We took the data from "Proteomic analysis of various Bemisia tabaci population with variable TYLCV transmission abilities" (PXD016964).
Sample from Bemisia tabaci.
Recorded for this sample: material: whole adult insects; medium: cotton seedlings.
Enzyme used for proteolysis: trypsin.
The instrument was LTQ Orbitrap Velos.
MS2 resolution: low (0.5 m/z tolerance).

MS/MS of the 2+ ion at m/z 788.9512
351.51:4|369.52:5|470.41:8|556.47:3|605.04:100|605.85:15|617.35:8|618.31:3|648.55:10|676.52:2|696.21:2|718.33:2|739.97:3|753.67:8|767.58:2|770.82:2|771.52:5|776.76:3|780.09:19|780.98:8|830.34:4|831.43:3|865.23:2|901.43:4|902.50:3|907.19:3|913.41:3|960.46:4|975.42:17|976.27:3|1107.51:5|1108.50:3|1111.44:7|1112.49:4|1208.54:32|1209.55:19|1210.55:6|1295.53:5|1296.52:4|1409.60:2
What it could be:
* APLSPPIANVFPTPR - high
Modifications: none
Chemical formula: C74H117N19O19
Share of listed intensity explained: 72%
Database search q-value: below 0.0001
From protein: Ras GTPase-activating protein-binding protein 2 (BEMITA_LOCUS6623, A0A9P0AAT7)
Organism: Bemisia tabaci
Assignments: y4 (470.41), y5 (617.35), y7 (830.34), y8 (901.43), y10 (1111.44), y10²⁺ (556.47), y11 (1208.54), y11²⁺ (605.04), y12 (1295.53), y12²⁺ (648.55), b10 (960.46), b11 (1107.51), precursor-H2O²⁺ (780.09), y5 M+1 (618.31), y7 M+1 (831.43), b11 M+1 (1108.50), y10 M+1 (1112.49), y11 M+1 (1209.55), y12 M+1 (1296.52)